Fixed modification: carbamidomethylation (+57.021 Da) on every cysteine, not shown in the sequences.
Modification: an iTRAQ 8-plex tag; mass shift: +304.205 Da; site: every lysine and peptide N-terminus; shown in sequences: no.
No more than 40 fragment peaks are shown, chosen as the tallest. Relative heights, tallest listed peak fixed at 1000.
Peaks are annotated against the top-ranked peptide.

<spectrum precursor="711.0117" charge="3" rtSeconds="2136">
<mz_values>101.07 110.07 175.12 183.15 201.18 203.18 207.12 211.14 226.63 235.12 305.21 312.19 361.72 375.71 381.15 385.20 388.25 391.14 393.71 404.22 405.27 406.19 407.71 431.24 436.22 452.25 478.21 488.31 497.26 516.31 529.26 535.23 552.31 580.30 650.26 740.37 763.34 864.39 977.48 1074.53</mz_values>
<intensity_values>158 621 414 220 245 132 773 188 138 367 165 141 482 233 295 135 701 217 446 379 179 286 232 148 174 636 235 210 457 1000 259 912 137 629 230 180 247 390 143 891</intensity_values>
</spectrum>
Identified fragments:
* 175.12 = y1 +R
* 406.19 = y3 +CA
* 535.23 = y4 +E
* 650.26 = y5 +D
* 763.34 = y6 +L
* 864.39 = y7 +T
* 977.48 = y8 +L
* 1074.53 = y9 +P
* 452.25 = b1 +M[Oxidation]
* 580.30 = b2 +Q
* 407.71 = b4++ +PH
* 436.22 = b5++ +G
* 529.26 = b7++ +AD
* 516.31 = b2-CH4SO
* 552.31 = a2
* 183.15 = int(PL-CO)
* 207.12 = int(PH-CO)
* 211.14 = int(PL)
* 235.12 = int(PH)
* 312.19 = int(PLT)
* 381.15 = int(HGAD)
* 478.21 = int(PHGAD)
* 101.07 = immonium Q
* 110.07 = immonium H
* 305.21 = whole tag
What it could be:
#1 M[Oxidation]QPHGADPLTLDECAR | 99%
PTMs: oxidation on M1
Monoisotopic mass: 2130.0141 Da
Error: -0.4 ppm
Explained intensity: 69%
Protein match: Tuftelin-interacting protein 11 (Tfip11, Q5U2Y6)
Location: 387-402
Order not fixed by the main ion series: P3-H4, A6-D7, C14-A15

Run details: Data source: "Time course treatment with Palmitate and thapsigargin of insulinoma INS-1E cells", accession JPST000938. Sample organism: Rattus rattus. Recorded for this sample: material: INS-1E insulinoma cells; strain: INS-1E. Peptides were generated by digestion with trypsin. Fragmentation by HCD; spectra measured on LTQ Orbitrap Velos.